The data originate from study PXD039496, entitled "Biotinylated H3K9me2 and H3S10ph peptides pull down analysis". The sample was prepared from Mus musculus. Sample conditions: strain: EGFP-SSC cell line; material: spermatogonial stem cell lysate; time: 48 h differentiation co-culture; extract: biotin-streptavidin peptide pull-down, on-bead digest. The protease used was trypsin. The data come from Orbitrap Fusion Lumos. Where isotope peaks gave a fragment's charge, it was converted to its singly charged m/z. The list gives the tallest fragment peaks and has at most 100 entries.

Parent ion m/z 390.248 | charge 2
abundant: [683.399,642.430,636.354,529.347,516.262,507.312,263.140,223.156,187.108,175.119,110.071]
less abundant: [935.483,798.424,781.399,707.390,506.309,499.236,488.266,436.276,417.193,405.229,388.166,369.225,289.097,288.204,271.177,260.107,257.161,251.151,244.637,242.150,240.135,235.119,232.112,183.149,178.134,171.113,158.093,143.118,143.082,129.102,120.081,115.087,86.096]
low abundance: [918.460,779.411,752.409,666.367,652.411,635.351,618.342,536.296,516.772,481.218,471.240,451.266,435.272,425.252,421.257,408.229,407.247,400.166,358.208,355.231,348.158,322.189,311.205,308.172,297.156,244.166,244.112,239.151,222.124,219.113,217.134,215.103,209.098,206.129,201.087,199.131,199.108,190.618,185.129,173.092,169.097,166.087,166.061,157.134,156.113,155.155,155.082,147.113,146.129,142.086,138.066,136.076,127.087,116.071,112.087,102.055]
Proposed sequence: HIAVALR (very strong)
Modified residues: none; Molecular formula: C35H62N12O8; Share of listed intensity explained: 26%; Bond coverage: 6 of 6; Species: Mus musculus; Measured neutral mass: 778.481 Da; Termini: one end was not made by the enzyme; Order not shown by the fragments: none
Peak annotations:
110.071,imm(H)
175.119,y1
529.347,y5
642.430,y6
223.156,a2
271.177,y2-NH3
251.151,b2
288.204,y2
86.096,imm(L/I)
242.150,internal AVA
158.093,y1-NH3
112.087,imm(R-NH3)
421.257,b4
322.189,b3